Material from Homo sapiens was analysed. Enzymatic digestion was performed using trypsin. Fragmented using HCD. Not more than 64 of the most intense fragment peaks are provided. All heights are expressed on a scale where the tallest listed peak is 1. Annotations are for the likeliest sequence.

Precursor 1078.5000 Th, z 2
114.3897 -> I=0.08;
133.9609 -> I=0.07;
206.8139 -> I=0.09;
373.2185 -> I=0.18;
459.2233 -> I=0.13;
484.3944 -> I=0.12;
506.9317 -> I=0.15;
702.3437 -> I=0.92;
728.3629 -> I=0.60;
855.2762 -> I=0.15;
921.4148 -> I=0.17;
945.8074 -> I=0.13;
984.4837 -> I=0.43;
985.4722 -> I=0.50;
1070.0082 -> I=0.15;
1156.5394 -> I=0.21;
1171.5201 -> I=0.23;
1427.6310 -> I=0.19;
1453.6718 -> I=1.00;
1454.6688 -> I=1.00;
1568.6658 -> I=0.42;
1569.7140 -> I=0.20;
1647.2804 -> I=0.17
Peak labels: 373.22 [y3 +TPR] | 728.36 [y6 +PEE] | 984.48 [y9 +GAQ] | 1156.54 [y11 +GD] | 1453.67 [y14 +PAE] | 1568.67 [y15 +D] | 459.22 [b5] | 702.34 [b7 +KD] | 1171.52 [b12] | 1427.63 [b15 +GAQ] | 1454.67 [y14 M+1]
ID: VSQGSKDPAEGDGAQPEETPR isolated at M+1
Reliability: 90%
PTMs: none; Monoisotopic mass: 2153.9825 Da; Share of listed intensity explained: 73%; Measured neutral mass: 2154.985 Da (M+1 peak); Order not shown by the fragments: V1-S5, P8-E10, G11-D12, G13-Q15, P16-E18, T19-R21